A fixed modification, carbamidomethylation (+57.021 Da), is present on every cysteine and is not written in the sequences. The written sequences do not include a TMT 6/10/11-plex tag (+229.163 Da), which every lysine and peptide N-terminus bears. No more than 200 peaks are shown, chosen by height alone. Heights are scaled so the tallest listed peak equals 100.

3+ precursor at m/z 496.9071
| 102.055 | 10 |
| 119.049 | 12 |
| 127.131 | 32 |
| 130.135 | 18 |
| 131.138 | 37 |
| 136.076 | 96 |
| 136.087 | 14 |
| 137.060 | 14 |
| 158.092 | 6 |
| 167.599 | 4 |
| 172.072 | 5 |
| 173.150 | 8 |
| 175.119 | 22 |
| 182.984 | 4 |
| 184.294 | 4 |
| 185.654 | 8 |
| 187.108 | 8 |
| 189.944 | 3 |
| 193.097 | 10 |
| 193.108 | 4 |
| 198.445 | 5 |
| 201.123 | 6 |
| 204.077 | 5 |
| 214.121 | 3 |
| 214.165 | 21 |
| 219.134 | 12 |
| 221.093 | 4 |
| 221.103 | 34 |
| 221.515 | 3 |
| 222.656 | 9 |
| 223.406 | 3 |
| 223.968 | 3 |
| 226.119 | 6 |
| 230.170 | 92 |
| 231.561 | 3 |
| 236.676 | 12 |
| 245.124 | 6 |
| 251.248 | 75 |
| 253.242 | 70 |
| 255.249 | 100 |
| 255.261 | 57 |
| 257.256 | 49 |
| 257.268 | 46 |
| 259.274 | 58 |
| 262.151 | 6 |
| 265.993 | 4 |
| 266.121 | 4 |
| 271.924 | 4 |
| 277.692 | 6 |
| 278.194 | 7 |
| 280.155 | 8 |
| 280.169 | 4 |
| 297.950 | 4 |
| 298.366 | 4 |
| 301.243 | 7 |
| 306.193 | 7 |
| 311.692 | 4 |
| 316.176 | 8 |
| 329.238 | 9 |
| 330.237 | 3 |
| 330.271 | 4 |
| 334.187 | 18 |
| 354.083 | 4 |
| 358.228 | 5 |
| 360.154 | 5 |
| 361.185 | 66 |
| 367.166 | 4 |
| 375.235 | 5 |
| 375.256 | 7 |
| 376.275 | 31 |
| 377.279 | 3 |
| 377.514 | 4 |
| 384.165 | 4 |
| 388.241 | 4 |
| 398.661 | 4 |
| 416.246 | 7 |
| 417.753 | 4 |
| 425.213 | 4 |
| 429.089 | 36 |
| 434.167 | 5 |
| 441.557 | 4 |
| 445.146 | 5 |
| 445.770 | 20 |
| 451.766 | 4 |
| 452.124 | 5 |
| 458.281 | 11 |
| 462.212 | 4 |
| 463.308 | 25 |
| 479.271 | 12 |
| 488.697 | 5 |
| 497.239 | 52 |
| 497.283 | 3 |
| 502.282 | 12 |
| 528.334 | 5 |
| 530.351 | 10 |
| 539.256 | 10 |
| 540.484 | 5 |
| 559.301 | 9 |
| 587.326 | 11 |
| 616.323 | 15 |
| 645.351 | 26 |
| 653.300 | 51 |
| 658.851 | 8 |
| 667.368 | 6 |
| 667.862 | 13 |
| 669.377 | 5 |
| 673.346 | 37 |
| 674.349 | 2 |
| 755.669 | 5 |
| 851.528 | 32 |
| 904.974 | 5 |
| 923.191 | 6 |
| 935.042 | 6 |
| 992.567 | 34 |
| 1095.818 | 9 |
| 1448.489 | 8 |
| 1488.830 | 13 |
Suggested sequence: TGGGGGGYGGGGYSR, 99%
Modifications: only the fixed ones; Chemical formula: C59[13C]4H94N19[15N]O22; Error: +2.6 ppm; Bonds covered: 10 of 14; Precursor neutral mass: 1487.699 Da
Peak assignments:
mz,ion
127.131,reporter
130.135,reporter
131.138,reporter
136.076,immonium Y
158.092,y1-17
175.119,y1
230.170,whole tag
245.124,y2-17
262.151,y2
388.241,b2
425.213,y3
502.282,b4
539.256,y5
559.301,b5
616.323,b6
645.351,a7
653.300,y7
673.346,b7
674.349,b7 isotope

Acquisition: The specimen is from Cyprinodon variegatus. The sample: run type: fraction series; material: liver; sex: male; TMT mix: 5 ethinyl estradiol 100 ng/L pools and 5 solvent control (DMSO) pools; time: 7 days exposure. Protease for the digest: trypsin. The mass spectrometer used for acquisition was LTQ Orbitrap Elite.